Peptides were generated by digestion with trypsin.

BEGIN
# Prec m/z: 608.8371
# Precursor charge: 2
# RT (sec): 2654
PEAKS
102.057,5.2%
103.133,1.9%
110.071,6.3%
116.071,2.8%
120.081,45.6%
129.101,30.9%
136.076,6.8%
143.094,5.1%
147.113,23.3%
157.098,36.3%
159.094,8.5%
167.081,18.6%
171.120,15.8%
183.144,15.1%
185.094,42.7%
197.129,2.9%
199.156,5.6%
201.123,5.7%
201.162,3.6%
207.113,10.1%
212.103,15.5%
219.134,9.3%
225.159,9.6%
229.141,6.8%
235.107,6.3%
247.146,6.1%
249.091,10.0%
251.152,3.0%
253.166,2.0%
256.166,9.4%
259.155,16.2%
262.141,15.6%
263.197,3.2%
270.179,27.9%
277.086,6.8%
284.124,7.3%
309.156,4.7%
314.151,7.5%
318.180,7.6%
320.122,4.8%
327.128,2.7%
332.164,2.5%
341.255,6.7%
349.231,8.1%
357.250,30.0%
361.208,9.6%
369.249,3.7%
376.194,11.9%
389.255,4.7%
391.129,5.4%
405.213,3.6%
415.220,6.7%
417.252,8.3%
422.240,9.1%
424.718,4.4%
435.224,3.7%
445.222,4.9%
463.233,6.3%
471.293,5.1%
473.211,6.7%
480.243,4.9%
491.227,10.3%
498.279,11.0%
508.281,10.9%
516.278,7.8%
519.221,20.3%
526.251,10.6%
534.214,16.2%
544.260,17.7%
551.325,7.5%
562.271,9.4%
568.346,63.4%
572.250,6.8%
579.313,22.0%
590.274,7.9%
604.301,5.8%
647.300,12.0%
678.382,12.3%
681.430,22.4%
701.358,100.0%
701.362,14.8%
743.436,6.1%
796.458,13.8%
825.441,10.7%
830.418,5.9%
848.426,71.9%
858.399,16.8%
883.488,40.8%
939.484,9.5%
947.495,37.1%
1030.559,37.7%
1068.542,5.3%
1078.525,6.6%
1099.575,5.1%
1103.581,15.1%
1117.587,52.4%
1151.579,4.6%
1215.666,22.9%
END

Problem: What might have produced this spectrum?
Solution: IGVVFPIDNSR
Match confidence: 99%

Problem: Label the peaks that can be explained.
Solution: 376.19 is y3, 491.23 is y4, 604.30 is y5, 701.36 is y6, 848.43 is y7, 424.72 is y7^2, 947.50 is y8, 1103.58 is y10, 270.18 is b3, 369.25 is b4, 473.21 is y4-H2O, 830.42 is y7-H2O, 341.26 is a4, 256.17 is int(GVV), 120.08 is imm(F)